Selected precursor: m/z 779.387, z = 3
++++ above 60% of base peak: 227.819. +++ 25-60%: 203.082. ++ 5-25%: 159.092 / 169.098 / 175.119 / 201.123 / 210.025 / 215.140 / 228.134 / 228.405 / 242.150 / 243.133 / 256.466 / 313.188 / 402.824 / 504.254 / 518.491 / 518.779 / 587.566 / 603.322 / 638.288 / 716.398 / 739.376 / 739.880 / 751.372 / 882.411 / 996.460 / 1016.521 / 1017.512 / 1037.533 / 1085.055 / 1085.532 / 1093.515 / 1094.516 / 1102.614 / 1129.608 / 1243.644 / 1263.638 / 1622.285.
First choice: IEGDIGRGAFINPNMLENYGR - probable, 90%
Modified residues: none; Formula: C101H158N30O32S; Calculated mass: 2335.1379 Da; Matched intensity: 29%; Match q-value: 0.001; Source protein: Flagellin (flaA, X2D087); Taxon: Campylobacter jejuni; Residues whose order the peaks leave open: I1-E2, G3-F10, E17-G20
Assignments:
175.119	y1
638.288	y5
751.372	y6
882.411	y7
996.460	y8
1093.515	y9
243.133	b2
1016.521	b10
1129.608	b11
1243.644	b12
215.140	a2
1094.516	y9+i

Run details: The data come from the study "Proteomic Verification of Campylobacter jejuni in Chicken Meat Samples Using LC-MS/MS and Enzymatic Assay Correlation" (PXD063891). The sample was prepared from Campylobacter jejuni. Bacterial colonies isolated from retail chicken meat, screened with a chromogenic hippuricase assay for Campylobacter jejuni, were analysed by shotgun proteomics to verify species identity. Isolates with both positive and negative enzymatic results were included. Experimental condition: material: bacterial colonies isolated from retail chicken meat; medium: selective agar, microaerobic, 37 °C; extract: whole-cell lysate, in-gel trypsin digest. Digest: trypsin. Instrument for these spectra: Orbitrap Exploris 240.